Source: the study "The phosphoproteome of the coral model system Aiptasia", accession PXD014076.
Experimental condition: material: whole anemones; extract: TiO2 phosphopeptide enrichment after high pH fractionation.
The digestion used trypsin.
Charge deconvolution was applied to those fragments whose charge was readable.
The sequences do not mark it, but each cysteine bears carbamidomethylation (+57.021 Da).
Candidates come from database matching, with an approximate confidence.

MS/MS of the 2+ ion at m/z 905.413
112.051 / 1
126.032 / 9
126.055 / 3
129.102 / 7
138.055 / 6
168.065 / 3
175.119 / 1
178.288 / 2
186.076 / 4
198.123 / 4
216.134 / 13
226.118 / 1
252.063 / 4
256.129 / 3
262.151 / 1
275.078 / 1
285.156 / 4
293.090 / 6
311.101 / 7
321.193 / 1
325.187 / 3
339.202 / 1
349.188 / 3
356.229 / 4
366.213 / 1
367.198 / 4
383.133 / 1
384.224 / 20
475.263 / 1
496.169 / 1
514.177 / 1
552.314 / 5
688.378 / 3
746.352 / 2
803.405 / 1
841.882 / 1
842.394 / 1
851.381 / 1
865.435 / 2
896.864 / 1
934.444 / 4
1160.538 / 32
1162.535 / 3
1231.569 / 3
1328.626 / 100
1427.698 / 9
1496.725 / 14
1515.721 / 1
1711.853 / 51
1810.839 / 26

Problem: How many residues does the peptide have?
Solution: 16 residues.

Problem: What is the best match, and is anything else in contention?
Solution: SKS[Phospho]VPAPEMDNVNVSR, fairly high, 95%

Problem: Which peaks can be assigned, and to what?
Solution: [(1328.63, "y12"), (1160.54, "y10"), (384.22, "b4-H3PO4"), (1496.73, "y14-H3PO4"), (216.13, "b2"), (1427.70, "y13"), (552.31, "b6-H3PO4"), (285.16, "b3-H3PO4"), (198.12, "b2-H2O"), (934.44, "y8"), (1231.57, "y11"), (688.38, "y6"), (475.26, "y4"), (262.15, "y2"), (175.12, "y1"), (803.41, "y7"), (383.13, "b3")]

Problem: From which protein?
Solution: Death domain-containing protein (A0A913XDV9), residues 238 to 253.

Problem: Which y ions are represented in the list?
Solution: y1, y2, y4, y6, y7, y8, y10, y11, y12 and y13.

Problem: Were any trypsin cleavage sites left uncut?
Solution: 1, after K2.

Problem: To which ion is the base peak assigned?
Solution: The ion y12 accounts for m/z 1328.626: the last 12 residues (PAPEMDNVNVSR), charge 1+.